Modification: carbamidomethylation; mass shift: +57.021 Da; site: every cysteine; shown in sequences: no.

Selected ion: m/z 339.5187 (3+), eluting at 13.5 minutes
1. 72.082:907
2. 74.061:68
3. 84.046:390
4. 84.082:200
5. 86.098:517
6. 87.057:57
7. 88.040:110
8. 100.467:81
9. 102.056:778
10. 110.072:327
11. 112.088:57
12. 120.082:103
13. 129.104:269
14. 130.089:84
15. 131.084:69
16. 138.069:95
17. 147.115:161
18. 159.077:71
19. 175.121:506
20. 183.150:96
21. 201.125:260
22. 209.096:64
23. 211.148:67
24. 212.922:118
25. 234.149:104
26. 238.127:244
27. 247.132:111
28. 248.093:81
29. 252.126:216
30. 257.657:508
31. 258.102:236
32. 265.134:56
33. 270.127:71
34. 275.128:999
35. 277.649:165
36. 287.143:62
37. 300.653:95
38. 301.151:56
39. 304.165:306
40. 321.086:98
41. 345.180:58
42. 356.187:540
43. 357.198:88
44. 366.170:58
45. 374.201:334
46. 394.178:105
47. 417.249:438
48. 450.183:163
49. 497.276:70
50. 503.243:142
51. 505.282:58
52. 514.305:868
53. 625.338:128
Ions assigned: y1 +R = 175.121; y2 +E = 304.165; y3 +L = 417.249; y4 +P = 514.305; y4^2+ = 257.657; b2 +HH = 275.128; b2^2+ = 138.069; b3 +V = 374.201; b4 +E = 503.243; b4^2+ = 252.126; b5^2+ +P = 300.653; b6^2+ +L = 357.198; y2-NH3 = 287.143; y4-NH3 = 497.276; y5-H2O = 625.338; b3-H2O = 356.187; a2 = 247.132; internal PL-CO = 183.150; internal PL = 211.148; imm(V) = 72.082; imm(E-H2O) = 84.046; imm(L/I) = 86.098; imm(E) = 102.056; imm(H) = 110.072; imm(R-NH3) = 112.088
Peptide call: HHVEPLER, confident
Elemental formula: C44H69N15O13
Calculated monoisotopic mass: 1015.5199 Da
Explained intensity: 73%
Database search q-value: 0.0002
Taxon: Homo sapiens
Precursor neutral mass: 1015.534 Da
Order taken from the database: none

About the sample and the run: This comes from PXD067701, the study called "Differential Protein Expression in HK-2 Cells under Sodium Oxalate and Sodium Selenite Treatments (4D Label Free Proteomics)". Sample species: Homo sapiens. Human proximal tubular HK-2 cells were exposed to sodium oxalate (with sodium selenite also studied) to investigate oxalate-induced injury and ferroptosis by label-free proteomics. These runs hold untreated HK-2 cells and sodium oxalate-treated cells, three replicates each. Recorded for this sample: strain: HK-2; material: cells. Proteins were cut into peptides with trypsin. Instrument: Q Exactive; fragmentation: HCD.